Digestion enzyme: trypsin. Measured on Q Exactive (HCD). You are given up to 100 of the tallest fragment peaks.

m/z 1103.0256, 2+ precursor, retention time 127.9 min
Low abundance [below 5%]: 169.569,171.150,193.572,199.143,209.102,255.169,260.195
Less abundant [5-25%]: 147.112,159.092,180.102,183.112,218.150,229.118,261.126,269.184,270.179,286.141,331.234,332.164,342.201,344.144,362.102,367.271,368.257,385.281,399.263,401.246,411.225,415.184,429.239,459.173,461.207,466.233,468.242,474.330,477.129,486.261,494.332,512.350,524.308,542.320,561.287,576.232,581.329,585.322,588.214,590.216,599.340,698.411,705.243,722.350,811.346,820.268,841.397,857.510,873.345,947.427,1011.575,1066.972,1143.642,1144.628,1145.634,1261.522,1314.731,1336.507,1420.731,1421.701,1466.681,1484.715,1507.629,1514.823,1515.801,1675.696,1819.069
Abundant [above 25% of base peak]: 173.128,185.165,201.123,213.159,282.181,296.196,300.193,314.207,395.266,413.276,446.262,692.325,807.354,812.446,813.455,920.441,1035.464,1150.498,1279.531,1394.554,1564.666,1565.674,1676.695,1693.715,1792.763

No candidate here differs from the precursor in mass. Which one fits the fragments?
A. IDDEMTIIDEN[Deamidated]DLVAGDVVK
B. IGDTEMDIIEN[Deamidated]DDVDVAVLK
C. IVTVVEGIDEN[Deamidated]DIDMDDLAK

Answer: C
The number of matched b and y ions is 3 for A, 4 for B and 21 for C.

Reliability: near certain
Annotated peaks: 147.112 = y1; 171.150 = internal-VV-CO; 185.165 = a2; 199.143 = internal-VV; 201.123 = y2-NH3; 213.159 = b2; 218.150 = y2; 229.118 = internal-VE; 282.181 = internal-VTV-H2O; 286.141 = internal-VEG; 296.196 = b3-H2O; 300.193 = internal-VTV; 314.207 = b3; 331.234 = y3; 344.144 = internal-N[Deamidated]DI; 362.102 = internal-DMD; 385.281 = a4; 395.266 = b4-H2O; 413.276 = b4; 415.184 = internal-EGID; 429.239 = y4-NH3; 446.262 = y4; 459.173 = internal-N[Deamidated]DID; 477.129 = internal-DMDD; 494.332 = b5-H2O; 512.350 = b5; 561.287 = y5; 692.325 = y6; 698.411 = b7; 807.354 = y7; 920.441 = y8; 1035.464 = y9; 1150.498 = y10; 1261.522 = y11-H2O; 1279.531 = y11; 1394.554 = y12; 1507.629 = y13; 1564.666 = y14; 1565.674 = y14 13C; 1675.696 = y15-H2O; 1676.695 = y15-NH3; 1693.715 = y15; 1792.763 = y16